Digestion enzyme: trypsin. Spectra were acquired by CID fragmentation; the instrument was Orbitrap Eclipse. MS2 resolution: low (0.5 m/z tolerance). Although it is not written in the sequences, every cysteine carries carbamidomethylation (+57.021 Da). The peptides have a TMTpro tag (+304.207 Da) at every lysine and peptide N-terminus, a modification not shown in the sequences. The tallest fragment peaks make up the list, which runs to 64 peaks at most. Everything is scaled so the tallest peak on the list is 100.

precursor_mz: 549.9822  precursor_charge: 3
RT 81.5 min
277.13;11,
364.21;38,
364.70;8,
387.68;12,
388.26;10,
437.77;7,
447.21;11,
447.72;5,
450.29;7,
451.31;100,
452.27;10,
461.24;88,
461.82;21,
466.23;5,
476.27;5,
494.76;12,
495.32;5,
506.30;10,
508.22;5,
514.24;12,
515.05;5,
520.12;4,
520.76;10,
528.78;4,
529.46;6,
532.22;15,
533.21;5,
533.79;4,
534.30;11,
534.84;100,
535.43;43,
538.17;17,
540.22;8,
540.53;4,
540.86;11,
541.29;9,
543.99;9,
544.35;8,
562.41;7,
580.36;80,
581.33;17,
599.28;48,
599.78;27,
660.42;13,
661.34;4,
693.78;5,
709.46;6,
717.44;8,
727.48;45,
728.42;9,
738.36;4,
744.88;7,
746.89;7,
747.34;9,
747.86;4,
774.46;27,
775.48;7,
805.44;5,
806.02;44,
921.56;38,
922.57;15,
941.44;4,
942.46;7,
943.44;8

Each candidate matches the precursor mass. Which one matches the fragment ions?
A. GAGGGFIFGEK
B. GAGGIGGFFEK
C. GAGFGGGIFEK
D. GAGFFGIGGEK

Option B, GAGGIGGFFEK.

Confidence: high
Peaks accounted for: y1 = 451.31 | b9^2+ = 534.84 | b8^2+ = 461.24 | y2 = 580.36 | b10^2+ = 599.28 | y3 = 727.48 | y3^2+ = 364.21 | b8 = 921.56 | b7 = 774.46 | y2 isotope = 581.33 | b8 isotope = 922.57 | b5 = 660.42 | b7^2+ = 387.68 | y6^2+ = 494.76 | y1 isotope = 452.27 | y3 isotope = 728.42 | parent-H2O^3+ = 543.99 | b6 = 717.44 | y2-H2O = 562.41 | b7 isotope = 775.48 | y4^2+ = 437.77 | y3-H2O = 709.46 | y5^2+ = 466.23 | b5 isotope = 661.34